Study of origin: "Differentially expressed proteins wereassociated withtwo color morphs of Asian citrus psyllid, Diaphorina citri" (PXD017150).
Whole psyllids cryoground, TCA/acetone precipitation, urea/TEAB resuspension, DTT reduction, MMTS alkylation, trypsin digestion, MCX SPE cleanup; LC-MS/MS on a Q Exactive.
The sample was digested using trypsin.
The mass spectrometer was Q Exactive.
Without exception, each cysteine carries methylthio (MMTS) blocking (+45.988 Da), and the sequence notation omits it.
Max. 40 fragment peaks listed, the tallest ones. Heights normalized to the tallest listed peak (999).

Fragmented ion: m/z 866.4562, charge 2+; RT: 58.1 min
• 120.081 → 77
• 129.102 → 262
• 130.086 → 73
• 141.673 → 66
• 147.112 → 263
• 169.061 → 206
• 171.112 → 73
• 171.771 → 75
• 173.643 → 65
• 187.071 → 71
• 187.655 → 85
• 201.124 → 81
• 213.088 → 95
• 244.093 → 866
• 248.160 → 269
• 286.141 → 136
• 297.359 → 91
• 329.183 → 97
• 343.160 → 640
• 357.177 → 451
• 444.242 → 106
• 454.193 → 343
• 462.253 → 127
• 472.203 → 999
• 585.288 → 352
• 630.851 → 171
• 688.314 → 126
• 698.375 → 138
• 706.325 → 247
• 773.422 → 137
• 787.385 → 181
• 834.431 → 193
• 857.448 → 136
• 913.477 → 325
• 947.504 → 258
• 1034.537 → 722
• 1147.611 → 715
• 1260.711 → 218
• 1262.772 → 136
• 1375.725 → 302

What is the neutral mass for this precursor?
The m/z less the proton mass (1.00728), all multiplied by 2, is 1730.898 Da.

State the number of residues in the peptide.
Number of residues: 16.

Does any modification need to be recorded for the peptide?
Yes. Modification(s): acetylation on the N-terminus.

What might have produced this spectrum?
[Acetyl]-SGGLDILSLKEDDVTK (prob. 99%)

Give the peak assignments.
147.112 y1, 248.160 y2, 462.253 y4, 706.325 y6, 947.504 y8, 1034.537 y9, 1147.611 y10, 1260.711 y11, 630.851 y11++, 1375.725 y12, 773.422 y14++, 187.071 b2, 244.093 b3, 357.177 b4, 472.203 b5, 585.288 b6, 698.375 b7, 129.102 y1-H2O, 130.086 y1-NH3, 444.242 y4-H2O, 688.314 y6-H2O, 169.061 b2-H2O, 454.193 b5-H2O, 329.183 a4, 857.448 precursor-H2O++, 171.112 internal-GL, 201.124 internal-LS, 286.141 internal-GLD, 343.160 internal-GGLD

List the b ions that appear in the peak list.
b2, b3, b4, b5, b6 and b7.

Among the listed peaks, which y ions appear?
y1, y2, y4, y6, y8, y9, y10, y11, y12 and y14.